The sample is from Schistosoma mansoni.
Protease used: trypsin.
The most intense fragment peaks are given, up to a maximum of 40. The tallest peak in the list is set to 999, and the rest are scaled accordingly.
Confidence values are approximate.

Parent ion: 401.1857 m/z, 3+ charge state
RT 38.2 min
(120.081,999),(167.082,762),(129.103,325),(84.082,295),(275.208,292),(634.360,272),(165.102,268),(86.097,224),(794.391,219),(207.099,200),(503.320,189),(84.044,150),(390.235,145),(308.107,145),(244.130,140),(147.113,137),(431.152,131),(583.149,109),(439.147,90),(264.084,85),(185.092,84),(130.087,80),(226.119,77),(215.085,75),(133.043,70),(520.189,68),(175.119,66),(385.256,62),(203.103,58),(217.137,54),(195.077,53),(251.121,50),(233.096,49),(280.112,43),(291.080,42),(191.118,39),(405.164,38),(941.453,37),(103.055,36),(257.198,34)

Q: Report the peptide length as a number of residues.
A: The peptide has 9 residues.

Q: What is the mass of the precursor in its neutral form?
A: In daltons, 1200.535, from (m/z − 1.00728) × 3.

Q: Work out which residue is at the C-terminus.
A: K, that is, lysine.

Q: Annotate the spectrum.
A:
* 147.113 = y(1) +K
* 275.208 = y(2) +K
* 390.235 = y(3) +D
* 503.320 = y(4) +I
* 634.360 = y(5) +M
* 794.391 = y(6) +C(cam)
* 941.453 = y(7) +F
* 129.103 = y(1)-H2O
* 130.087 = y(1)-NH3
* 257.198 = y(2)-H2O
* 233.096 = a(2)
* 244.130 = int. DK
* 280.112 = int. FC(cam)-CO
* 308.107 = int. FC(cam)
* 405.164 = int. C(cam)MI
* 439.147 = int. MFC(cam)
* 520.189 = int. C(cam)MID
* 84.044 = imm. E-H2O
* 84.082 = imm. K-NH3
* 86.097 = imm. L/I
* 120.081 = imm. F
* 133.043 = imm. C(cam)

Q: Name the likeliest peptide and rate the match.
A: EMFC(cam)MIDKK
Certainty: 99%